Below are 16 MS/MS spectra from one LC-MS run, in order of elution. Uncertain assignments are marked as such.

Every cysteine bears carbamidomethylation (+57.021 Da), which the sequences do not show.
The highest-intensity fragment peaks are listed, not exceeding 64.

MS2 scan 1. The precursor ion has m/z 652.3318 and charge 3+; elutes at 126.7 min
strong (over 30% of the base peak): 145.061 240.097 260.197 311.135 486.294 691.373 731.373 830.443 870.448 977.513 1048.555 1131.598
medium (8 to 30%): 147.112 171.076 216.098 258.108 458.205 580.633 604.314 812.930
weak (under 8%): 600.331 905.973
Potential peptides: {"SGAN[Deamidated]GSVHIGDDSIRVELK": "very likely"}
Protein match: Polyhydroxyalkanoic acid system protein (PP_5010, Q88D18)
Protein positions: 68-86
Order taken from the database: S1-G2, G5-V7, H8-I9, G10-E17
Assignments: {"145.061": "b2", "147.112": "y1", "216.098": "b3", "260.197": "y2", "580.633": "y16+++", "604.314": "y17+++", "691.373": "y12++", "812.930": "y15++", "870.448": "y16++", "905.973": "y17++", "1131.598": "y10"}

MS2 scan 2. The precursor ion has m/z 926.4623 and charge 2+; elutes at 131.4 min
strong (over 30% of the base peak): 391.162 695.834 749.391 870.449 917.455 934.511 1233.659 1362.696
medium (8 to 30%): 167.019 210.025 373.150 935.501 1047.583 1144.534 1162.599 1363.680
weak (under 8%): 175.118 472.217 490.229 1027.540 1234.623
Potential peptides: {"EFNVEAN[Deamidated]IGKPQVSYR": "near certain"}
Protein match: Elongation factor G 1 (fusA, Q88QN8)
Protein positions: 485-500
Order taken from the database: E1-N3, G9-K10, P11-Y15
Assignments: {"175.118": "y1", "373.150": "b3-H2O", "391.162": "b3", "472.217": "b4-H2O", "490.229": "b4", "749.391": "y6", "917.455": "precursor-H2O++", "934.511": "y8", "1047.583": "y9", "1162.599": "y10", "1233.659": "y11", "1362.696": "y12"}

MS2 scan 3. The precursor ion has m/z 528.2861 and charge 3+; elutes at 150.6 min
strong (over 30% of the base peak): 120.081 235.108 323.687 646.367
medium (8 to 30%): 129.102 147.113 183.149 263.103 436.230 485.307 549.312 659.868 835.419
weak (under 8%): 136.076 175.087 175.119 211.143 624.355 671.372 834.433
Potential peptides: {"DFASLTFKADPAAVK selected as M+2": "very likely"}
Protein match: Periplasmic chaperone PpiD (PP_2304, Q88KI6)
Protein positions: 190-204
Order taken from the database: D1-F2, S4-K8, A9-D10, P11-V14
Assignments: {"120.081": "imm(F)", "129.102": "y1-H2O", "147.113": "y1", "235.108": "a2", "263.103": "b2", "485.307": "y5", "624.355": "y12++", "659.868": "y13++", "671.372": "y7"}

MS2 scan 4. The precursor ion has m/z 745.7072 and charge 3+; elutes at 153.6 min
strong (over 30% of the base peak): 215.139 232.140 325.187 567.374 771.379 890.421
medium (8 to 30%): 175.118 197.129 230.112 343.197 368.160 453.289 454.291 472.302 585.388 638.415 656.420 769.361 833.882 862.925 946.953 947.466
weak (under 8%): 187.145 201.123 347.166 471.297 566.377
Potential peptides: {"LTQILEDAVSEHQPPMVN[Deamidated]GR": "very likely"}
Protein match: GTPase Der (der, Q88PJ3)
Protein positions: 374-393
Order taken from the database: L1-T2, D7-Q13, P14-V17
Assignments: {"175.118": "y1", "187.145": "a2", "197.129": "b2-H2O", "215.139": "b2", "230.112": "int(TQ)", "232.140": "y2", "325.187": "b3-H2O", "343.197": "b3", "347.166": "y3", "769.361": "y14++", "771.379": "y7", "833.882": "y15++", "890.421": "y16++", "946.953": "y17++"}

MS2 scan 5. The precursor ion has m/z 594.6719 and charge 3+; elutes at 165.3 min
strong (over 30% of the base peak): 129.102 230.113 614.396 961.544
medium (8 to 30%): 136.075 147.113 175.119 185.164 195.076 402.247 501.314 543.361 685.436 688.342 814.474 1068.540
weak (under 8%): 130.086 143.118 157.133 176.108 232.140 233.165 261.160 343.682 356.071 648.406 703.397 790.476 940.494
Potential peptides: {"GGQLRLEADQVLVAVGR selected as M+1": "very likely"}
Protein match: Dihydrolipoyl dehydrogenase (lpdV, Q88EP9)
Protein positions: 251-267
Order taken from the database: G1-D9, A14-V15
Assignments: {"175.119": "y1", "232.140": "y2", "402.247": "y4", "501.314": "y5", "614.396": "y6", "940.494": "b9", "1068.540": "b10"}

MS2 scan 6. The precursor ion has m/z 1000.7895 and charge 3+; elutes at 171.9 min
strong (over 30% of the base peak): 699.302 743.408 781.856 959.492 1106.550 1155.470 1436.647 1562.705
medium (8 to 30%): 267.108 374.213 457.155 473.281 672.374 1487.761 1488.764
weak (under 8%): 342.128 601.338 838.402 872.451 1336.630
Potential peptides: {"MGSDYCAKELPALPEDDFSEAAQVAQR selected as M+2": "very likely"}
Protein match: serine O-acetyltransferase (cysE, Q88PL0)
Protein positions: 230-256
Order taken from the database: M1-L10, P11-A12, P14-E15, A25-R27
Assignments: {"342.128": "int(PED)", "374.213": "y3", "457.155": "int(PEDD)", "473.281": "y4", "601.338": "y5", "672.374": "y6", "743.408": "y7", "781.856": "y14++", "838.402": "y15++", "872.451": "y8", "959.492": "y9", "1106.550": "y10", "1155.470": "b10", "1336.630": "y12", "1436.647": "b13", "1562.705": "y14"}

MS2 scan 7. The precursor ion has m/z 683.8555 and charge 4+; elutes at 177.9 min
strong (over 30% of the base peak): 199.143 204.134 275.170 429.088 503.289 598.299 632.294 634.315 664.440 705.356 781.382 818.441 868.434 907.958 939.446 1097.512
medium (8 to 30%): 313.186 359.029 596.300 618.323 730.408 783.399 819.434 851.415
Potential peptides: {"ARHDYFIEHKFEAGLVLSGWEVK selected as M+1": "toss-up"}
Assignments: {"618.323": "y5", "705.356": "y6", "818.441": "y7", "851.415": "b14++", "907.958": "b15++"}

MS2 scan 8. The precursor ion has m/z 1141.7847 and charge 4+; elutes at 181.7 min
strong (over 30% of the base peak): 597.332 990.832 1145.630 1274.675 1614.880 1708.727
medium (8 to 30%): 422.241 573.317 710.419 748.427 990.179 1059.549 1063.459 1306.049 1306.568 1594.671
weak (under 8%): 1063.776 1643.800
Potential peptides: {"YNLEVVDPHGEPFNPEHHQAM[Oxidation]AMQESADVEPNSVLNVFQK selected as M+1": "long shot", "YNLEVVDPHGEPFNPEHHQAMAM[Oxidation]QESADVEPNSVLNVFQK selected as M+1": "long shot"}
Assignments under the best match: {"422.241": "y3", "573.317": "y10++", "748.427": "y6", "1145.630": "y10", "1274.675": "y11"}

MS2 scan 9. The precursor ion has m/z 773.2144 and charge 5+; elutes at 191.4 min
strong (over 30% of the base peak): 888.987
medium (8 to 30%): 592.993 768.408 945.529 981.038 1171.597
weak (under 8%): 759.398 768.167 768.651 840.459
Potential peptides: {"TLDEAETIKNTQLAEELALPPVKIHCSVLAEDAIK selected as M+2": "toss-up"}
Assignments: {"592.993": "y16+++", "840.459": "y15++", "888.987": "y16++", "945.529": "y9", "981.038": "y18++"}

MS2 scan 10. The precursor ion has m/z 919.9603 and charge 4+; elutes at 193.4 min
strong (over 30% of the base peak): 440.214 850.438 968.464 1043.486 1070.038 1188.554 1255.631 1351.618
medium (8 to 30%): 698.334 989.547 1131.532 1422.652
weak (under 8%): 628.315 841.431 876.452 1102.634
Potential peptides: {"HTVNSEFDIKQISSLPQVDIAYGYGNVTDTAYK selected as M+3": "very likely"}
Protein match: Glutaminase-asparaginase (ansB, Q88K39)
Protein positions: 232-264
Order taken from the database: H1-I9, K10-L15, P16-D19, G25-V27, T28-K33
Assignments: {"440.214": "int(PQVD)", "698.334": "y6", "841.431": "b15-H2O++", "850.438": "b15++", "968.464": "y9", "1043.486": "b9", "1070.038": "b19++", "1131.532": "y10", "1188.554": "y11", "1351.618": "y12", "1422.652": "y13"}

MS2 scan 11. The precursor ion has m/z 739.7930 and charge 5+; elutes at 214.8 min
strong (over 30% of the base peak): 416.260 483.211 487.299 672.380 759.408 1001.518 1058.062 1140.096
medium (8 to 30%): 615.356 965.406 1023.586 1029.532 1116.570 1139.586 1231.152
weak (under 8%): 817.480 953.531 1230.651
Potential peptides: {"MVVRQPLELTESVEKFDIYVTVSGGGVSGQAGAIR selected as M+2": "very likely"}
Protein match: Small ribosomal subunit protein uS9 (rpsI, Q88N96)
Protein positions: 46-80
Order taken from the database: M1-E8, L9-D17, V20-V22, G24-V27, G32-R35
Assignments: {"416.260": "y4", "487.299": "y5", "615.356": "y6", "672.380": "y7", "759.408": "y8", "953.531": "b8", "1001.518": "b17++", "1029.532": "y12", "1058.062": "b18++", "1116.570": "y13", "1139.586": "b19++", "1140.096": "b19++ isotope", "1230.651": "b21-H2O++", "1231.152": "b21-NH3++"}

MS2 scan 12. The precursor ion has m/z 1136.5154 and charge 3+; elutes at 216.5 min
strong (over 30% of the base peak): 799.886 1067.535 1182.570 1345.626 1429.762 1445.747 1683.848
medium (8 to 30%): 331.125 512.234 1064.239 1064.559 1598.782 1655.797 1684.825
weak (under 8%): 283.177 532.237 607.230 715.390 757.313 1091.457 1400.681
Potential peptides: {"EFSQDPGSANTGGDLGFAGPGVYDPAFEEALYK selected as M+1": "toss-up", "EFSQDPGSAN[Deamidated]TGGDLGFAGPGVYDPAFEEALYK": "long shot"}
Assignments under the best match: {"331.125": "int(SQD)", "532.237": "int(PGVYD)", "607.230": "b5", "799.886": "y14++", "1067.535": "y9", "1182.570": "y10", "1345.626": "y11", "1400.681": "y28++", "1598.782": "y14", "1655.797": "y15"}

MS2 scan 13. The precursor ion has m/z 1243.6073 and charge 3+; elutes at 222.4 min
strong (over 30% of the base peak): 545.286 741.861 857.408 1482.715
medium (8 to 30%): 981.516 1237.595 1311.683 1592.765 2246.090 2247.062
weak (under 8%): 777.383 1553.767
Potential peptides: {"LDVMQDEQGRFWLLEVNTAPGMTDHSLVPMAAR selected as M+1": "long shot", "LDVM[Oxidation]QDELGRFWLLEVNTAPGMTDHSLVPMAAR": "long shot"}
Assignments under the best match: {"545.286": "y5", "741.861": "y14++", "777.383": "y15++", "981.516": "y9", "1237.595": "precursor-NH3+++", "1482.715": "y14", "1553.767": "y15", "2246.090": "b19"}

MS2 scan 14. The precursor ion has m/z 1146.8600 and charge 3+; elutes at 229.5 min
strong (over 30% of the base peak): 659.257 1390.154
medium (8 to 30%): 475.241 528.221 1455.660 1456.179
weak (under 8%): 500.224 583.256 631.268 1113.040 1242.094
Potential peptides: {"ADGFHMPAEWAPQTQVWMVWPERPDNWR selected as M+1": "toss-up"}
Assignments: {"475.241": "y3", "500.224": "a5", "528.221": "b5", "631.268": "a6", "659.257": "b6", "1113.040": "y17++", "1390.154": "y22++", "1455.660": "y23++"}

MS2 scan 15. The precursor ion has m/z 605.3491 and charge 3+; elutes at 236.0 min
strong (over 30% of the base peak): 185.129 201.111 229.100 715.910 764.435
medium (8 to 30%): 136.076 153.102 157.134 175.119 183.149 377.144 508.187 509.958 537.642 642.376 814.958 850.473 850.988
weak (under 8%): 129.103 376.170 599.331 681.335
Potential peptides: {"IATPFLEQLREAVGLR selected as M+1": "very likely"}
Protein match: Tryptophan--tRNA ligase (trpS, Q88NA1)
Protein positions: 319-334
Order taken from the database: L6-L15
Assignments: {"157.134": "a2", "175.119": "y1", "185.129": "b2", "509.958": "y13+++", "642.376": "y11++", "715.910": "y12++", "764.435": "y13++", "814.958": "y14++", "850.473": "y15++"}

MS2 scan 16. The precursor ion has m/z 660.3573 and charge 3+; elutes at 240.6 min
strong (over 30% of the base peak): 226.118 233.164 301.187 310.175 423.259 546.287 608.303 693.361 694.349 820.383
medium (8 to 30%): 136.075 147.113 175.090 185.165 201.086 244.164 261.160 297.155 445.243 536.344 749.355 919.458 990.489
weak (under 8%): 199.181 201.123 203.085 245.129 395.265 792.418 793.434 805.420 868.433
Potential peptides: {"Q[Ammonia-loss]VVLILDPQAVASTDMAPK": "likely"}
Assignments: {"147.113": "y1", "244.164": "y2", "297.155": "int(PQA)", "310.175": "b3", "395.265": "a4", "423.259": "b4", "536.344": "b5", "608.303": "y12++", "749.355": "y7", "820.383": "y8", "919.458": "y9", "990.489": "y10"}

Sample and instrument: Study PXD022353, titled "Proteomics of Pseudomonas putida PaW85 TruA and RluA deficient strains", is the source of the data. The sample was prepared from Pseudomonas putida KT2440. The peptides come from proteins digested with trypsin. Measured on LTQ Orbitrap XL.